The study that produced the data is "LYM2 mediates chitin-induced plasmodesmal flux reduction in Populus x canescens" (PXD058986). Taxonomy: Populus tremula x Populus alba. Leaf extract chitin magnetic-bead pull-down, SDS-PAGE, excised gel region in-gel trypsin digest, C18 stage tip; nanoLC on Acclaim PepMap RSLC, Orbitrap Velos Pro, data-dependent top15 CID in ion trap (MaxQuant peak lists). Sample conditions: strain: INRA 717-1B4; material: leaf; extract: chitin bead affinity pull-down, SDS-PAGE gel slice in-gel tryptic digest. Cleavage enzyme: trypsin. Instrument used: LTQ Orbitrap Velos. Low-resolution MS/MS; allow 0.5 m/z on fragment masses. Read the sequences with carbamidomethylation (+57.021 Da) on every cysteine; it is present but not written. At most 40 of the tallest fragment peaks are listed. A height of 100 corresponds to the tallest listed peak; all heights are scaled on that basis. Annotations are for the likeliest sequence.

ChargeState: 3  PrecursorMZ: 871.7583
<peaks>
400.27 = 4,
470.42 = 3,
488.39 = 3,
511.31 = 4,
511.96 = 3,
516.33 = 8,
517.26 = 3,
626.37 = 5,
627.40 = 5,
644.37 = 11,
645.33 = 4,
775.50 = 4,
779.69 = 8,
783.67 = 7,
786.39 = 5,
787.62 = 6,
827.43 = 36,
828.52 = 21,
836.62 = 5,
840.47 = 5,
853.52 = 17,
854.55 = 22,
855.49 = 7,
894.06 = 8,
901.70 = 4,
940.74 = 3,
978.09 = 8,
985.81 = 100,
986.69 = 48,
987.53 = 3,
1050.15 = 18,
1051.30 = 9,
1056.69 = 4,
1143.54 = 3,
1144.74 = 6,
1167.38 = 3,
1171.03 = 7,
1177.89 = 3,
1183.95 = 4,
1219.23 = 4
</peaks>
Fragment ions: 827.43 -> y7+, 940.74 -> y8+ +I, 779.69 -> y13++, 985.81 -> y16++ +PEW, 516.33 -> b5+, 644.37 -> b6+ +Q, 1056.69 -> b9+ +PEW, 894.06 -> b15++, 626.37 -> b6-H2O+, 853.52 -> b8-NH3+, 517.26 -> b5+ M+1, 645.33 -> b6+ M+1, 828.52 -> y7+ M+1
Peptide candidates:
- SSVEIQPEWNM[+15.9949]LDQIPFSTFTK (very likely, 90%)
Modified residues: oxidation on M11; Calculated monoisotopic mass: 2612.2469 Da; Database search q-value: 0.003; Order not fixed by the main ion series: S1-I5, P7-W9, N10-Q14, P16-K22